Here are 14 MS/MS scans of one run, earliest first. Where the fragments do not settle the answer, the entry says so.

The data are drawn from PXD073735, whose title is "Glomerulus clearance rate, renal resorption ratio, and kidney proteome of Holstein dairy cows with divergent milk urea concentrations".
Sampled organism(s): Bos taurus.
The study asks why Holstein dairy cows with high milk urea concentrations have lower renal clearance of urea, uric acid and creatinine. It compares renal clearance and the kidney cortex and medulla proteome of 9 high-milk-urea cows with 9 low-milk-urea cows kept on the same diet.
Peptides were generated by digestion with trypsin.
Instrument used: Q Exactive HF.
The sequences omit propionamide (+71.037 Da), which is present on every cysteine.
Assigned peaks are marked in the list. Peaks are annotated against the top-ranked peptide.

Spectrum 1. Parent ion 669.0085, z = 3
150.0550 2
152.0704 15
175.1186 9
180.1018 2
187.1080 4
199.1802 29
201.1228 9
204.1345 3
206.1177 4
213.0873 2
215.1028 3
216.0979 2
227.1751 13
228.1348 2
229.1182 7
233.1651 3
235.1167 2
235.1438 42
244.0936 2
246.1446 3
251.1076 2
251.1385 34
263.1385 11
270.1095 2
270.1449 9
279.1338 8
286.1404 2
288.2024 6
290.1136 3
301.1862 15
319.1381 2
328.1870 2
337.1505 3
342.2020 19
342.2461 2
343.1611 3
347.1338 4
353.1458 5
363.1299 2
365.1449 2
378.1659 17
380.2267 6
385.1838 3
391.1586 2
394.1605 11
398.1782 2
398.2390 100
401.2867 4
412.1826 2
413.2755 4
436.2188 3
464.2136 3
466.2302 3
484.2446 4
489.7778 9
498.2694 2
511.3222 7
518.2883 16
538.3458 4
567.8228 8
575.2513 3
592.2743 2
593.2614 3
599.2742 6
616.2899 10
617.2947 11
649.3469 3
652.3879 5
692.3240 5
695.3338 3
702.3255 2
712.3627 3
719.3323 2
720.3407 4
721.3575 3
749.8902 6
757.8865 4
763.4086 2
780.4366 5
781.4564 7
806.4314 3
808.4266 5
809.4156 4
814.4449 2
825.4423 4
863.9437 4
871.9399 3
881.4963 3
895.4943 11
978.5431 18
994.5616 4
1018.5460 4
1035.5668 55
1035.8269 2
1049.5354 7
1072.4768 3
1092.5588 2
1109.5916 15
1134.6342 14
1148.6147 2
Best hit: none found

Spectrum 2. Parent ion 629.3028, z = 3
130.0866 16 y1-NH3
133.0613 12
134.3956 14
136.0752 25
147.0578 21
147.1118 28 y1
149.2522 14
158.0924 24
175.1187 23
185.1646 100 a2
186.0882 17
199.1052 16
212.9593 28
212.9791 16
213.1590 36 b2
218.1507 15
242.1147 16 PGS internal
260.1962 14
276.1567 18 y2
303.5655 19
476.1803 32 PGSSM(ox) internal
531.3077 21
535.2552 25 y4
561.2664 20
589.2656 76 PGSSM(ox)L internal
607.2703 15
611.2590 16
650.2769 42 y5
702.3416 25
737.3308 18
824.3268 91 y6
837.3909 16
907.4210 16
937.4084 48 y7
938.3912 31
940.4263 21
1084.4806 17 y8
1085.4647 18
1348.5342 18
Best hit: VLPGSSM(ox)LFLCDMQEK isolated at M+1
Est. probability: 0.70
Next best: VLP(ox)GSSMLFLCDMQEK isolated at M+1 [0.30]
Positional isomers that this scan does not fully resolve.

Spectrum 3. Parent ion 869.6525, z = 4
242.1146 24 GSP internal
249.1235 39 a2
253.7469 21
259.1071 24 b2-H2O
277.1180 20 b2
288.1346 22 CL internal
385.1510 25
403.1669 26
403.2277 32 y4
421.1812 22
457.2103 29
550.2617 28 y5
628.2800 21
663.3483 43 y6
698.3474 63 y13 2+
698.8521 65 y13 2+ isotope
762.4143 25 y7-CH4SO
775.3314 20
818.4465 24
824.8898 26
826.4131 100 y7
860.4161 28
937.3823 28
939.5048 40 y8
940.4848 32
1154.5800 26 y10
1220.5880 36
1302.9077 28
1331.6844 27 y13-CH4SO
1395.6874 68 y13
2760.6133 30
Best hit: EFGSPDGVCLHSVDAAFTCPGSSQLYIM(ox)AGQK isolated at M+2
Est. probability: 0.90

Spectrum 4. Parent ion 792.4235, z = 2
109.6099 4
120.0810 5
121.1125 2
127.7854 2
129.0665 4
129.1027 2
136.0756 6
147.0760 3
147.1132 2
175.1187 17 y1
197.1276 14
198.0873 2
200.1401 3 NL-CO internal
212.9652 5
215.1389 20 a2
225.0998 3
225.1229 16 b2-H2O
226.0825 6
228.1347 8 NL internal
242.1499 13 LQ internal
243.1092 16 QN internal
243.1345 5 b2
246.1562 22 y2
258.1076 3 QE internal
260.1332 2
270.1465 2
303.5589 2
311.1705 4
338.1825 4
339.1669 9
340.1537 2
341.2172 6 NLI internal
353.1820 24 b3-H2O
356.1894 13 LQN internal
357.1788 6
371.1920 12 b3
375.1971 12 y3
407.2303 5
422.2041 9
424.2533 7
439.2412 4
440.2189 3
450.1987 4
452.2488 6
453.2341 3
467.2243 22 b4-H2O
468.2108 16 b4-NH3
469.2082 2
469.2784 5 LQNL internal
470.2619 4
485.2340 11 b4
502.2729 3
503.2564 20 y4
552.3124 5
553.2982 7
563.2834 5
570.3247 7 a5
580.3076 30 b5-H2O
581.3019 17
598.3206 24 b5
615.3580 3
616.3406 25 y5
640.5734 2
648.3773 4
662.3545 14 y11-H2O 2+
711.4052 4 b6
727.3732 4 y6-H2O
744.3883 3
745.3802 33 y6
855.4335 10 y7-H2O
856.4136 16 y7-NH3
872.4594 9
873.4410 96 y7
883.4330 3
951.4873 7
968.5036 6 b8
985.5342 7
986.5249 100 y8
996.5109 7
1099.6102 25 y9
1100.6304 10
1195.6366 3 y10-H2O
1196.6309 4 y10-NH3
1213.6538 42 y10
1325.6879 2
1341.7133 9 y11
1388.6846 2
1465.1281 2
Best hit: ELQNLIQELQQ(deam)AR
Est. probability: 0.98

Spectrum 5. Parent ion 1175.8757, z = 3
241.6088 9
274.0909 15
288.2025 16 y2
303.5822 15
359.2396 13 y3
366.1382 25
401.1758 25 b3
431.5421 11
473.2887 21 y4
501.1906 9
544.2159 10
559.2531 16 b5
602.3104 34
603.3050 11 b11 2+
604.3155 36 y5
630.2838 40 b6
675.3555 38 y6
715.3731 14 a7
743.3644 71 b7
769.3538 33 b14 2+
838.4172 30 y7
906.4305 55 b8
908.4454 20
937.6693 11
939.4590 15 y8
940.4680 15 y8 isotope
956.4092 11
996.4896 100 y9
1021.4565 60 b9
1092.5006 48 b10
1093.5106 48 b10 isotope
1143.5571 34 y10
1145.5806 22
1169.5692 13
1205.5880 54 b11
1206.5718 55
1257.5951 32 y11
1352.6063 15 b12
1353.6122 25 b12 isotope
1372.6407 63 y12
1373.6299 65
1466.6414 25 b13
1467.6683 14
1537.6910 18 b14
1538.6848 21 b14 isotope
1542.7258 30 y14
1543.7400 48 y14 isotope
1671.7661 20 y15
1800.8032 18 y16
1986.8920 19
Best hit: REDSAALYDAIM(ox)NAGQEEGIDNFGTYAMNALR isolated at M+3
Est. probability: 0.98

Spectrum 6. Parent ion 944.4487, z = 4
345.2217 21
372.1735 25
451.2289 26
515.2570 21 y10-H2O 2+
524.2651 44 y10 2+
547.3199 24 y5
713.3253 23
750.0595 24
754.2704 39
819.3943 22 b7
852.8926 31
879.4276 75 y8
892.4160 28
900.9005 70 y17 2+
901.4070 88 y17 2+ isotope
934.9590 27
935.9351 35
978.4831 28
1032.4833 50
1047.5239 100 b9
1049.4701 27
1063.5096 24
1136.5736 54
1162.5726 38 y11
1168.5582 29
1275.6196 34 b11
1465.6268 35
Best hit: ALYPLM(ox)NVEDLYGTLYVPHDGTMDPAGTCTSLAR isolated at M+3
Est. probability: 0.55

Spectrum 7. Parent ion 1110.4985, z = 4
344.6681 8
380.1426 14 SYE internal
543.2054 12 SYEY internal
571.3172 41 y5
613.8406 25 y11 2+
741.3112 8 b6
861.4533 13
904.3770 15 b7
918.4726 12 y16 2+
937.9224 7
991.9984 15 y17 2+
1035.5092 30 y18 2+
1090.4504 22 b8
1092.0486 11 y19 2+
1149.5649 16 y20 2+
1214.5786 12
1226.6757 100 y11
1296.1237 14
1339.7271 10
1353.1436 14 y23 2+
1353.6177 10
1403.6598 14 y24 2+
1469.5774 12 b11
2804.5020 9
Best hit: TMGHQWYWSYEYTDYEDLSFDSYMIPTSELKPGELR isolated at M+1
Est. probability: 0.90

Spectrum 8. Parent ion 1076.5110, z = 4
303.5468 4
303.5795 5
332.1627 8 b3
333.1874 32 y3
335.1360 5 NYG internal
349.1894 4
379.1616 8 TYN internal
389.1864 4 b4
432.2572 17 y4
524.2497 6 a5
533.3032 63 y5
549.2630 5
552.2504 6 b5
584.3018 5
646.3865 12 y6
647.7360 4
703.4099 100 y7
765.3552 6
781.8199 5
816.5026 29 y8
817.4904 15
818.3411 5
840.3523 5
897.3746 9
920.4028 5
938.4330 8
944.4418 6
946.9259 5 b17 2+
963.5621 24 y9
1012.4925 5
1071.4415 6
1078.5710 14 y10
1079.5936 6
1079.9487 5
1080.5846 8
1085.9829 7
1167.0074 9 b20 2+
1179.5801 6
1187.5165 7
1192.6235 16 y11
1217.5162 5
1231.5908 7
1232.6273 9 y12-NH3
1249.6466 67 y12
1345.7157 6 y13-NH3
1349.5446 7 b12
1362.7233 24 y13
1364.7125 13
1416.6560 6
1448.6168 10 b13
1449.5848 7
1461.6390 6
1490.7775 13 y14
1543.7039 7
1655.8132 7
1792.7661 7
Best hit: TMVGYGPEDDHFVTELTYNYGIGSYQLGNDFLGITVASR isolated at M+3
Est. probability: 0.95

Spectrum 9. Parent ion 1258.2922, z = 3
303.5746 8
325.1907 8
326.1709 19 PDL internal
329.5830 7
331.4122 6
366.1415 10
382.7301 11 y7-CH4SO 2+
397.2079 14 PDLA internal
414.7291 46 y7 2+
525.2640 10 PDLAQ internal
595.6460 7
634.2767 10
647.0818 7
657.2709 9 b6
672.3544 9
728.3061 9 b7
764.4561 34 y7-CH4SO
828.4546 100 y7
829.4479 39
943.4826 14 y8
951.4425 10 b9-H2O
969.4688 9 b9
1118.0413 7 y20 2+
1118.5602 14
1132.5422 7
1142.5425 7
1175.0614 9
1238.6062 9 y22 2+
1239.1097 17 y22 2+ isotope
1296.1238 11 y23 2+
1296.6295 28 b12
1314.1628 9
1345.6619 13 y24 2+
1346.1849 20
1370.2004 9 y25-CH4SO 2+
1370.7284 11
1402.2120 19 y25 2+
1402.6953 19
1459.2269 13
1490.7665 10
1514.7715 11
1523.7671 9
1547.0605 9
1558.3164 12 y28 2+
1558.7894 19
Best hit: DSEPDLAQLLVDQIYENAMITAGLIDDPRPM(ox)VGR isolated at M+1
Est. probability: 0.85

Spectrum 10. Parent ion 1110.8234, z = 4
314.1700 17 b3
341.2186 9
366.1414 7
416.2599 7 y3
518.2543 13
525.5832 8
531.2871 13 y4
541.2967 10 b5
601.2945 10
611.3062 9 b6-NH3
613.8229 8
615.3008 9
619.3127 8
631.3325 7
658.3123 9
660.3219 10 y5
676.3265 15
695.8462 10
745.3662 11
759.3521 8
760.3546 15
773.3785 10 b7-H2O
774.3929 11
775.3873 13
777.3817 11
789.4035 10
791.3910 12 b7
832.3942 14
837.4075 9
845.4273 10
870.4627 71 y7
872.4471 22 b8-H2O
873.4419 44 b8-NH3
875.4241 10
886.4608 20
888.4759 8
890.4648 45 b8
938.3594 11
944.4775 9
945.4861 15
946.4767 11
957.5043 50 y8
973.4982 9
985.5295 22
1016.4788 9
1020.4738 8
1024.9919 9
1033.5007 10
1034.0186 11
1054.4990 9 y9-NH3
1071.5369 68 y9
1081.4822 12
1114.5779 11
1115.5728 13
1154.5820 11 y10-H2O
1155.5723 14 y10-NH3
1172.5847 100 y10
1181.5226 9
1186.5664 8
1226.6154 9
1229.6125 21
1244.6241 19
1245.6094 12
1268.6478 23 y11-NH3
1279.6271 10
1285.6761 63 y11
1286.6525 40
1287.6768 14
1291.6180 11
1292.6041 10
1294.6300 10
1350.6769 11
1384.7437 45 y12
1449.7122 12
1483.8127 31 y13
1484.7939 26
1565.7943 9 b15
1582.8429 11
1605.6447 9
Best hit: LAELNSYVPVSAYTGPLVEDFLSDFQVVVLTNSPLEDQLR isolated at M+2
Est. probability: 0.85

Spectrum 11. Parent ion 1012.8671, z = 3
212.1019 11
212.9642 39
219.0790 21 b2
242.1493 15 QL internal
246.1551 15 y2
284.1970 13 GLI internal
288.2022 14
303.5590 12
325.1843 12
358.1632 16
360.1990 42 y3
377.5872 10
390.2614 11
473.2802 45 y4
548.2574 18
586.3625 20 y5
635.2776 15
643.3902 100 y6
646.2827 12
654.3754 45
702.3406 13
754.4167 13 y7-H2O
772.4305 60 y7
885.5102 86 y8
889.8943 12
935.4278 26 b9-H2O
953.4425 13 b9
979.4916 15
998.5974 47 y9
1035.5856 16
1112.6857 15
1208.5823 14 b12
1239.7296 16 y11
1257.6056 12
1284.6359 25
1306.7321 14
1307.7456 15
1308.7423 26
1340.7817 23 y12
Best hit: M(ox)ATAFNTTVAALEDELTQLILEGLINAR isolated at M+2
Est. probability: 0.90

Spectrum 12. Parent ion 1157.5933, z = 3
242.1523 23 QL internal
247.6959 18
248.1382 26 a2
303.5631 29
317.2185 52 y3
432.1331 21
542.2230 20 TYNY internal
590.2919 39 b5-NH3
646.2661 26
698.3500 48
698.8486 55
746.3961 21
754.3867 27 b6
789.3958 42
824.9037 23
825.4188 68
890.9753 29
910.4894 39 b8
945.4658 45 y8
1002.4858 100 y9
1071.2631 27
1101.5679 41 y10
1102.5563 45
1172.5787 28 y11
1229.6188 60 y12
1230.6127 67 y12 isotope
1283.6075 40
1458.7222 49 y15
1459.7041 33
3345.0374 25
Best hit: QFAFLFGVDEQLLSALVMGATGAVGSTYNYLGK isolated at M+3
Est. probability: 0.85

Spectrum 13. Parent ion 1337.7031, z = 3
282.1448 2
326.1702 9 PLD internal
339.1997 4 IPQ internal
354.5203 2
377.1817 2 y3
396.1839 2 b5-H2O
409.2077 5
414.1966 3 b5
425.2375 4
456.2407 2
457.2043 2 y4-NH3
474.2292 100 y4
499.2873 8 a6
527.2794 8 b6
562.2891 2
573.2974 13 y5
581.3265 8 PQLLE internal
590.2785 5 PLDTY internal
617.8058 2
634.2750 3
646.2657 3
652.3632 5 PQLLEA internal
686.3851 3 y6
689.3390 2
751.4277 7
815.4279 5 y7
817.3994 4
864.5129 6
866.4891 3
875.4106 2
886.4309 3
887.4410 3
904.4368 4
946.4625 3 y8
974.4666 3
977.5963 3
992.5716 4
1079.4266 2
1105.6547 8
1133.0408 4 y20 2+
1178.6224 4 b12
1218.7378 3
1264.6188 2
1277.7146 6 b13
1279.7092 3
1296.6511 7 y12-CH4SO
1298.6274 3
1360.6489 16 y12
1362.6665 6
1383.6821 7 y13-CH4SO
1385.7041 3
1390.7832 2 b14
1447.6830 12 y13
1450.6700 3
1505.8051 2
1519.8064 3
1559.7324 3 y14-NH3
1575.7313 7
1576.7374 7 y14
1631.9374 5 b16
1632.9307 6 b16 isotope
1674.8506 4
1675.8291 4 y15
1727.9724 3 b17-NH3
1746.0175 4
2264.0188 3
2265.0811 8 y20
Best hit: ADGLGIPQLLEAVLQLLPLDTYVQ(deam)SPAM(ox)VMELVPSDR isolated at M+2
Est. probability: 0.85

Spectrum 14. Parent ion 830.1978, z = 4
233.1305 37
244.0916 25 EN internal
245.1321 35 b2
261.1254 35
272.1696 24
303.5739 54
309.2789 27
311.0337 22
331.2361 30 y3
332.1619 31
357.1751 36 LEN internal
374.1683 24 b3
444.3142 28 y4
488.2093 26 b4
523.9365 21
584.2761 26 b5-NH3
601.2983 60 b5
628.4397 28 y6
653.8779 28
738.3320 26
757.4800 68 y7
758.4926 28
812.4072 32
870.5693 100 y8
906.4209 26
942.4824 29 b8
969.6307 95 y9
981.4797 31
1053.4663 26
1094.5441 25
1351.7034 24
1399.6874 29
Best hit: MLENIIDLFNQTIGDAISDMLVIEAILALK isolated at M+1
Est. probability: 0.50
Next best: MLENIIDLFN(deam)QTIGDAISDMLVIEAILALK [0.30]; MLENIIDLFNQ(deam)TIGDAISDMLVIEAILALK [0.05]
A deamidated peptide is hard to tell from a heavier isotope of the unmodified one.